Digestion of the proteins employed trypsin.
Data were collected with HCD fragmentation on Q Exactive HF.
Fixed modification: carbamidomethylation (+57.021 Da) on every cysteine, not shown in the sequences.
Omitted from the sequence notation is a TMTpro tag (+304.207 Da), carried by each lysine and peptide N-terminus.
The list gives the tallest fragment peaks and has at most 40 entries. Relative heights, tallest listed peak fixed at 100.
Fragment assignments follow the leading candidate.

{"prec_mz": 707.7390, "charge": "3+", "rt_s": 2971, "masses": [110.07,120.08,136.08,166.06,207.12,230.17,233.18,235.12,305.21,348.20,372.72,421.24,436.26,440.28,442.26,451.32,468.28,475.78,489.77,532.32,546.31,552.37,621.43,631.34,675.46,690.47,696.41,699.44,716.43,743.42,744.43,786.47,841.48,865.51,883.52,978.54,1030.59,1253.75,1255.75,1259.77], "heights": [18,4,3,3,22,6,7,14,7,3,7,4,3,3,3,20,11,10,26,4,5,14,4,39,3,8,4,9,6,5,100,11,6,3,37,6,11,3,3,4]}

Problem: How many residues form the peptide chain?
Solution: Its length is 12 residues.

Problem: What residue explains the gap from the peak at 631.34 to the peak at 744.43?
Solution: A difference of 113.09 is observed; it matches leucine or isoleucine (L/I), residue mass 113.08.

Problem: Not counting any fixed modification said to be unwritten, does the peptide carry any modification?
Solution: None.

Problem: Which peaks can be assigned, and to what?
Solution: 451.32 = y1 +K | 552.37 = y2 +T | 699.44 = y3 +F | 786.47 = y4 +S | 883.52 = y5 +P | 442.26 = y5^2+ | 1030.59 = y6 +F | 468.28 = b1 +Y | 631.34 = b2 +Y | 744.43 = b3 +L | 841.48 = b4 +P | 978.54 = b5 +H | 489.77 = b5^2+ | 546.31 = b6^2+ +L | 865.51 = y5-H2O | 440.28 = a1 | 716.43 = a3 | 207.12 = internal-PH-CO | 235.12 = internal-PH | 348.20 = internal-LPH | 110.07 = immonium H | 120.08 = immonium F | 136.08 = immonium Y | 305.21 = whole tag

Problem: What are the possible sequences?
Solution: YYLPHLFPSFTK
Assignment confidence: 99%
Other candidates: none

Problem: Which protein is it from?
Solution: Ral GTPase-activating protein subunit alpha-2 (RALGAPA2, Q2PPJ7), residues 248 to 259.